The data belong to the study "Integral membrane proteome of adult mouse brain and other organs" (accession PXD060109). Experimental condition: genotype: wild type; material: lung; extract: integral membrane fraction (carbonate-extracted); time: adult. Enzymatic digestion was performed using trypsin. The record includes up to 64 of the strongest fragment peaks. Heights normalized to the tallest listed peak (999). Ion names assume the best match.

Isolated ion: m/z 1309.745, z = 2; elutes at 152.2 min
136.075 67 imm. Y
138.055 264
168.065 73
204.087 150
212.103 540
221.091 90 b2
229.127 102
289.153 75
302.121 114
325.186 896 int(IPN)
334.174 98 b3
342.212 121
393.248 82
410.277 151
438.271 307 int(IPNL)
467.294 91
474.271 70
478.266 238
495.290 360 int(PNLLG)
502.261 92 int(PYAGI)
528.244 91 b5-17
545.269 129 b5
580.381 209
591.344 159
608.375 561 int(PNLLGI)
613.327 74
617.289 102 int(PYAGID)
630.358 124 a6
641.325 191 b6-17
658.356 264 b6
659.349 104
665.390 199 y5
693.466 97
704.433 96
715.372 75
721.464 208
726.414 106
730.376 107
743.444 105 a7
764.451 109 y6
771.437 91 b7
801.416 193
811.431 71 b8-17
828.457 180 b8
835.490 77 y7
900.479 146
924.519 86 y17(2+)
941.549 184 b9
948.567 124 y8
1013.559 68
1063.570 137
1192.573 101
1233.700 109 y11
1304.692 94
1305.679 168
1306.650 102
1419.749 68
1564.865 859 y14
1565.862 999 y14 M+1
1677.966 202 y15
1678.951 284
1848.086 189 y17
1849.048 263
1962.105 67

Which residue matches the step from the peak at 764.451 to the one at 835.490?
The gap comes to 71.039. The residue that fits is alanine (A), residue mass 71.037.

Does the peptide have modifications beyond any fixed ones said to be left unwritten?
Modifications to report: none.

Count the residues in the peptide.
The peptide is 24 residues long.

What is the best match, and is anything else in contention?
GYIPNLLGIIPYAGIDLAVYELLK
ID confidence: 99%

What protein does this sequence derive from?
Mitochondrial adenyl nucleotide antiporter SLC25A24 (Slc25a24, Q8BMD8), residues 344 to 367.